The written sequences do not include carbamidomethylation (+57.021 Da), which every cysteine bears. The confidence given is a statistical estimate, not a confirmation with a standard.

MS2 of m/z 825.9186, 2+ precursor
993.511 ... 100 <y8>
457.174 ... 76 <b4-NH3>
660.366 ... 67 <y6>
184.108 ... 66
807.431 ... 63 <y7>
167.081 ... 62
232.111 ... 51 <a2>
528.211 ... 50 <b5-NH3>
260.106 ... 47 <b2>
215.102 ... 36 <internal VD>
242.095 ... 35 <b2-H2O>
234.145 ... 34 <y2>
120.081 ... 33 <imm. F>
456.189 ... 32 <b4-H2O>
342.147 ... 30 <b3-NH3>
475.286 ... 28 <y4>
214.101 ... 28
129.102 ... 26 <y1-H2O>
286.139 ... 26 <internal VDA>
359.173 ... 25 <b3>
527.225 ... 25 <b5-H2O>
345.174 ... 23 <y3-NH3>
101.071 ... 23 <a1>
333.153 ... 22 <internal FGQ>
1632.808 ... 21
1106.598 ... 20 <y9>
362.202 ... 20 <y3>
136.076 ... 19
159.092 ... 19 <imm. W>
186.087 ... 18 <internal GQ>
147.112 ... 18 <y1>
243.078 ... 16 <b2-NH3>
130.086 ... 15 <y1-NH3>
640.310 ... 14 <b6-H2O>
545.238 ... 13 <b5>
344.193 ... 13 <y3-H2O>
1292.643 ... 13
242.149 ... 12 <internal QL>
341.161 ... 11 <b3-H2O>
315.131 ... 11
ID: QMVDAIWFGQLQSK, 99%
Calculated monoisotopic mass: 1649.8236 Da
Precursor error: -0.6 ppm
Intensity explained: 83%
Bond coverage: 10 of 13
Observed mass: 1649.823 Da

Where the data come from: The digesting enzyme was trypsin. Data were collected on Q Exactive. The peak lists were processed by MaxQuant, which moves fragments of known charge to their 1+ m/z.